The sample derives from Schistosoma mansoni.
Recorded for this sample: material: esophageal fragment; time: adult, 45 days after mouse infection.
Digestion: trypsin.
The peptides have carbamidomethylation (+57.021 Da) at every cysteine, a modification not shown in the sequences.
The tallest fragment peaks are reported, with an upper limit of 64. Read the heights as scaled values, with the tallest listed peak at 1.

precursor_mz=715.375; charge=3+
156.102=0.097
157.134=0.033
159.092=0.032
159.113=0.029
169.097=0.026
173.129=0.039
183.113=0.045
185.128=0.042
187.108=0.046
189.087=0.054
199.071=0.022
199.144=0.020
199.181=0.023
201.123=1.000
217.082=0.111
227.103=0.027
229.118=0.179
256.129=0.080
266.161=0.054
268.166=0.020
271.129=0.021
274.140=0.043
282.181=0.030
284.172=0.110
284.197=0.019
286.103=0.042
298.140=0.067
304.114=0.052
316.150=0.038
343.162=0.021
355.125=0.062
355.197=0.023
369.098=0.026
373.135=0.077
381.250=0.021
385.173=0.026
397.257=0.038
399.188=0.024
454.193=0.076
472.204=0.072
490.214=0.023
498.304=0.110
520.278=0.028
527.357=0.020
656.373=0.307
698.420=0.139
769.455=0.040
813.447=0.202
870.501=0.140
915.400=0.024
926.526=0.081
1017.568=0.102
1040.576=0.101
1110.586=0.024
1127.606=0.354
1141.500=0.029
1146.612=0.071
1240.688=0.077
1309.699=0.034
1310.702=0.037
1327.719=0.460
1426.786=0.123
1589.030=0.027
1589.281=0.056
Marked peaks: 284.172 -> y2 +HK, 397.257 -> y3 +L, 498.304 -> y4 +T, 698.420 -> y6 +SI, 813.447 -> y7 +D, 926.526 -> y8 +I, 1040.576 -> y9 +N, 1127.606 -> y10 +S, 1240.688 -> y11 +L, 1327.719 -> y12 +S, 1426.786 -> y13 +V, 229.118 -> b2 +DI, 316.150 -> b3 +S, 266.161 -> y2-H2O, 1110.586 -> y10-NH3, 1309.699 -> y12-H2O, 1310.702 -> y12-NH3, 298.140 -> b3-H2O, 201.123 -> a2, 159.113 -> int. SV-CO, 169.097 -> int. SV-H2O, 187.108 -> int. SV, 189.087 -> int. SE-CO, 199.071 -> int. SE-H2O, 199.144 -> int. VV, 217.082 -> int. SE, 256.129 -> int. SSV-H2O, 274.140 -> int. SSV, 286.103 -> int. SES-H2O, 304.114 -> int. SES, 343.162 -> int. NID
ID: DISESSVVSLSNIDSITLHK, probability 0.99
Molecular formula: C91H154N24O35 | Matched intensity: 69% | Source protein: Ubiquitin carboxyl-terminal hydrolase 7 (A0A3Q0KIU5) | Protein positions: 868-887 | Protein's organism: Schistosoma mansoni | Measured neutral mass: 2143.103 Da | Residues the ladder does not order: D1-I2, E4-V7, S15-I16, H19-K20
Another precursor seems to contribute: ALVEFTLPPSSLR (2+), giving 185.128 -> b2, 284.197 -> b3, 656.373 -> y6, 769.455 -> y7, 870.501 -> y8, 1017.568 -> y9, 1146.612 -> y10